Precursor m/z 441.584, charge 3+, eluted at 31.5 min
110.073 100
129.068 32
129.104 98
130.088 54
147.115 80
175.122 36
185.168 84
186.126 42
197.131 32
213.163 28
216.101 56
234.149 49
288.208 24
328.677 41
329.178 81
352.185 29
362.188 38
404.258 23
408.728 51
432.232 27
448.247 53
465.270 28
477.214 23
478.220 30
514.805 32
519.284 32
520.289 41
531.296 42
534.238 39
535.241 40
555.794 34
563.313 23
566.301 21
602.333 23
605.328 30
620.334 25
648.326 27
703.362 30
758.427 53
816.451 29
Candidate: IVNTHGVQGELR
How sure: 99%
Other possibilities: none in contention
Modifications: none | Chemical formula: C56H95N19O18 | Explained intensity: 29% | Backbone bonds with an ion: 7 of 11 | Protein's organism: Brochothrix thermosphacta | Precursor neutral mass: 1321.730 Da | Order taken from the database: N3-T4, G6-V7, Q8-E10
Annotation:
- 110.073: Imm-H
- 175.122: y1
- 185.168: a2
- 213.163: b2
- 288.208: y2
- 448.247: y8++
- 555.794: y10++
- 566.301: b11-NH3++
- 602.333: y5
- 605.328: y11++
- 758.427: y7

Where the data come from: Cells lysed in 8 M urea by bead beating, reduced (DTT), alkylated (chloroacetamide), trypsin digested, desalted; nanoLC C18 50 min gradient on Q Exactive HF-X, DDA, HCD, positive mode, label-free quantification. Sample conditions: material: bacterial cells; medium: meat simulation medium; time: exponential growth phase. The enzyme used for digestion was trypsin. Spectra were acquired by HCD fragmentation; the instrument was Q Exactive HF-X.